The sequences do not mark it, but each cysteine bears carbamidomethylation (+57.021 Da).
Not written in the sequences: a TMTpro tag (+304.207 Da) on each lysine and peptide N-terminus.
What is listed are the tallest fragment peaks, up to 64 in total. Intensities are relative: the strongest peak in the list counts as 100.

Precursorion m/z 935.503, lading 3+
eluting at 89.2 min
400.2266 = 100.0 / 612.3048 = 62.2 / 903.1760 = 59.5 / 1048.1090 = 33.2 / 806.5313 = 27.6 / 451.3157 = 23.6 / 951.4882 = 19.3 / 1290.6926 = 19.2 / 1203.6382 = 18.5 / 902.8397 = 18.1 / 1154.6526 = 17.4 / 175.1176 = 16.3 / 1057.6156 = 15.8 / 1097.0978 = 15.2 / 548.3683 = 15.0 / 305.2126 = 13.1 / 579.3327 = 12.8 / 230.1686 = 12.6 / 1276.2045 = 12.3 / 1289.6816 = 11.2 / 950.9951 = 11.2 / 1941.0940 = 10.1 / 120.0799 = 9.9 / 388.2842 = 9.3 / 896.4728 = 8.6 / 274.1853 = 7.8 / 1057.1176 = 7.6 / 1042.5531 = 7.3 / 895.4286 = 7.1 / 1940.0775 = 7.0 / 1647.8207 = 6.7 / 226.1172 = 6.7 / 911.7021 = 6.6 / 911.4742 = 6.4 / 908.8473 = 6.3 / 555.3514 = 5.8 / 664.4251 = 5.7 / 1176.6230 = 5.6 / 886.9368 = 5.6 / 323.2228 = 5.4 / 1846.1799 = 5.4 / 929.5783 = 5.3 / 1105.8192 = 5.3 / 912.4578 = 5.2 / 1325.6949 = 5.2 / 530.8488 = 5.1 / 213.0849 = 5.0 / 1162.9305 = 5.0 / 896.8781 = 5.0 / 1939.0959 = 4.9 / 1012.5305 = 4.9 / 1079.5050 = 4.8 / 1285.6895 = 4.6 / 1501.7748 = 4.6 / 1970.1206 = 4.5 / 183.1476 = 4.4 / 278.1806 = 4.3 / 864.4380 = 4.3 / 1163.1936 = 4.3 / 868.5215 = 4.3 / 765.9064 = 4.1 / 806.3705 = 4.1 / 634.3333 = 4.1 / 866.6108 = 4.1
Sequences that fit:
1) KS[Phospho]PRPAGPQLFLPDPDPQR (strong)
Formula: C111[13C]14H201N30[15N]4O36P | Calculated mass: 2803.5031 Da | Backbone bonds with an ion: 5 of 18 | From protein: Protein PAXX (PAXX, Q9BUH6) | Order taken from the database: K1-S2, P3-R4, P5-D14, P15-D16, P17-Q18
What each peak is: 400.2266 = y3+, 612.3048 = y5+, 1048.1090 = b14-H3PO4++, 806.5313 = b2-H3PO4+, 951.4882 = y17++ M+1, 902.8397 = precursor-H3PO4+++, 175.1176 = y1+, 1097.0978 = b14++, 305.2126 = tag ion, 579.3327 = b4++, 950.9951 = y17++, 120.0799 = immonium F, 1647.8207 = y15+, 226.1172 = int PQ, 213.0849 = int PD, 806.3705 = y7-H2O+, 634.3333 = y17+++

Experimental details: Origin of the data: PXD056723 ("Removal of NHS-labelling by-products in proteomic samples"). Species listed for the study: Homo sapiens and Bos taurus. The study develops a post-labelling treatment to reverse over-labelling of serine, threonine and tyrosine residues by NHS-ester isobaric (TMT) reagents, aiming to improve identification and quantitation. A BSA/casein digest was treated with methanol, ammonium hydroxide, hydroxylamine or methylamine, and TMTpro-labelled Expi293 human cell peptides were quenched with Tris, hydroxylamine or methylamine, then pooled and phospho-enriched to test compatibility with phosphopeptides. Tryptic digests labelled with TMTpro, quenched/treated with Tris, hydroxylamine or methylamine (or methanol, ammonium hydroxide for protein mix, 3 h); channels pooled and phosphopeptides enriched with magnetic Zr IMAC beads; LC-MS/MS on Orbitrap Ascend. Recorded for this sample: strain: Expi293; material: cell line tryptic peptides; treatment: pooled quench conditions; extract: phosphopeptide enriched (Zr IMAC); pooled channels: Tris, hydroxylamine, methylamine quench. The proteins were cleaved with trypsin. The instrument in this experiment was Orbitrap Ascend; ions were fragmented by HCD.